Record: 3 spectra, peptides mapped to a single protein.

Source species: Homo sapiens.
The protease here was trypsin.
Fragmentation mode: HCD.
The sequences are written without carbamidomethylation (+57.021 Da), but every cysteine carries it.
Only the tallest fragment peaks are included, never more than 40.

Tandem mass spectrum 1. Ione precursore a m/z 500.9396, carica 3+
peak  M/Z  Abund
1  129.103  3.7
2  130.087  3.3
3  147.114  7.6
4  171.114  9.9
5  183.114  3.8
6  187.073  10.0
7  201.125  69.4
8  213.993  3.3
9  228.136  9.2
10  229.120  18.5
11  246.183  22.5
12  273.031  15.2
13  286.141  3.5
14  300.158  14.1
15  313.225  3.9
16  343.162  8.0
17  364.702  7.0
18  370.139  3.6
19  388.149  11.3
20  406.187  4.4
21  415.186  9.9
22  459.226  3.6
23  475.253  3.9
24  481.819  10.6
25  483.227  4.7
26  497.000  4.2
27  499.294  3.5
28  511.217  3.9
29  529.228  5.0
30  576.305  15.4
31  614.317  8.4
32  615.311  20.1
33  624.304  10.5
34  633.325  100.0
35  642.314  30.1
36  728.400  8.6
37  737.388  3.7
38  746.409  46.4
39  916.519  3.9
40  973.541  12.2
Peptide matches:
1. DLGEIGGIIGTNDVK 0.99
Marked peaks: y1-H2O+ 129.10; y1-NH3+ 130.09; y1+ 147.11; int(LG) 171.11; int(GE) 187.07; a2+ 201.13; int(IGG) 228.14; b2+ 229.12; y2+ 246.18; b3+ 286.14; int(LGE) 300.16; y7-H2O++ 364.70; int(GTND) 388.15; b4+ 415.19; y4+ 475.25; y5+ 576.31; a7+ 614.32; y6-H2O+ 615.31; b7-H2O+ 624.30; y6+ 633.33; b7+ 642.31; y7-H2O+ 728.40; b8-H2O+ 737.39; y7+ 746.41; y9+ 916.52; y10+ 973.54

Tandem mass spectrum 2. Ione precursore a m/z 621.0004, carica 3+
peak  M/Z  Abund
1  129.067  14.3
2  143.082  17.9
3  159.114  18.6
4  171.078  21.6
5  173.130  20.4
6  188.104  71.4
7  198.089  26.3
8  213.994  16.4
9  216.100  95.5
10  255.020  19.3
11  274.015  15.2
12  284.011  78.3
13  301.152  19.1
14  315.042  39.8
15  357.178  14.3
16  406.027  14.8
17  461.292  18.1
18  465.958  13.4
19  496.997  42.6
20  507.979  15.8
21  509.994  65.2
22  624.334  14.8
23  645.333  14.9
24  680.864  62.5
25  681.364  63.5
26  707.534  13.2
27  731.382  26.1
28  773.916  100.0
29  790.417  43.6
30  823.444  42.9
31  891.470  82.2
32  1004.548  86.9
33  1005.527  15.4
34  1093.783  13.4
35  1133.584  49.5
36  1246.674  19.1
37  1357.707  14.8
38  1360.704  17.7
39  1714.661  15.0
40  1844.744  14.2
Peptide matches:
1. NTVSVNLELTAEEWKK 0.99
Marked peaks: a2+ 188.10; b2-H2O+ 198.09; b2+ 216.10; int(SVN) 301.15; int(NLE) 357.18; y3+ 461.29; y11++ 680.86; y11++ iso1 681.36; y13++ 773.92; y6+ 790.42; y14++ 823.44; y7+ 891.47; y8+ 1004.55; y9+ 1133.58; y10+ 1246.67; y11+ 1360.70

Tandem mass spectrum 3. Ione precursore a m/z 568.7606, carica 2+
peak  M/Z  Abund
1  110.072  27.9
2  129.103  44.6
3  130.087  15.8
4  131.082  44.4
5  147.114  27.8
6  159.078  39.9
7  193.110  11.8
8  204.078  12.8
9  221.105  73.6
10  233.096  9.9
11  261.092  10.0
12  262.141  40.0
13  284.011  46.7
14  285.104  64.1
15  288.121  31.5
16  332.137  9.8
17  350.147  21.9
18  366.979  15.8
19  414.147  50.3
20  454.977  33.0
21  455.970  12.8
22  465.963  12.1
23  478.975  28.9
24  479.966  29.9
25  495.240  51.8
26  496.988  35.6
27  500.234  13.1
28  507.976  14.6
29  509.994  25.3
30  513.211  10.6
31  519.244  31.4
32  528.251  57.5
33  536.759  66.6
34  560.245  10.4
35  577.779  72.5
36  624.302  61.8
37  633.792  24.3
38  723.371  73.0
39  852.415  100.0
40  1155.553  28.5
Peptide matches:
1. M(+15.99)HEVSFQDK 0.99
Marked peaks: immonium H 110.07; y1-H2O+ 129.10; y1-NH3+ 130.09; y1+ 147.11; b2-CH4SO+ 221.11; y2+ 262.14; b2+ 285.10; b3-CH4SO+ 350.15; b3+ 414.15; y8++ 495.24; b4+ 513.21; p-CH4SO++ 536.76; p-NH3++ 560.25; y5+ 624.30; y6+ 723.37; y7+ 852.42

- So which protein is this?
  Kinesin heavy chain isoform 5C (KIF5C, O60282).

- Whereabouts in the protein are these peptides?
  NTVSVNLELTAEEWKK (329-344), DLGEIGGIIGTNDVK (557-571), MHEVSFQDK (677-685).

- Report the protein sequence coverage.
  40 out of 957 residues (4%).